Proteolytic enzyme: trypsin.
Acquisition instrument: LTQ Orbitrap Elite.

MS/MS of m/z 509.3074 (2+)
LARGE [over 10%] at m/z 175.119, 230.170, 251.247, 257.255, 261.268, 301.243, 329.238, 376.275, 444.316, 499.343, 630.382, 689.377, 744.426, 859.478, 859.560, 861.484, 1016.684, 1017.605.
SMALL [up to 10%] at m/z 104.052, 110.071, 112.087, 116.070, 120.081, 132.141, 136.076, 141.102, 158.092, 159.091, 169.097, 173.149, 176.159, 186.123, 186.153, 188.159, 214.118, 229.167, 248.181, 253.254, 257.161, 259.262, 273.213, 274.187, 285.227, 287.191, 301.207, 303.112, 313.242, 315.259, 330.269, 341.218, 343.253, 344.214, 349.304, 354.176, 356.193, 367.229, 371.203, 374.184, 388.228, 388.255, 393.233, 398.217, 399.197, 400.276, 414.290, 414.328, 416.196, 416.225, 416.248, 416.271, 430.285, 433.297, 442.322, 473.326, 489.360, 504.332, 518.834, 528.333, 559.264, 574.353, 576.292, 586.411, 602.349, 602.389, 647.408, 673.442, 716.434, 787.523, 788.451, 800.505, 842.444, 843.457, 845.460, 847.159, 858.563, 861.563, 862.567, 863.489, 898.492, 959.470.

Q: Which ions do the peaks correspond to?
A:
- y1 +R, 175.119
- y2 +V, 274.187
- y3 +N, 388.228
- y5 +GM, 576.292
- y6 +I, 689.377
- b1 +(+229.16)-V, 329.238
- b2 +I, 442.322
- b3 +G, 499.343
- b4 +M, 630.382
- b5 +N, 744.426
- y1-NH3, 158.092
- y2-NH3, 257.161
- y3-NH3, 371.203
- y5-NH3, 559.264
- a1, 301.243
- a2, 414.328
- a4, 602.389
- a5, 716.434
- p, 1017.605
- imm. M, 104.052
- imm. R-NH3, 112.087
- intact tag, 230.170

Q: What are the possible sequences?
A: (+229.16)-VIGMNVR (confident, 99%)

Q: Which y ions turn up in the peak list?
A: y1, y2, y3, y5 and y6.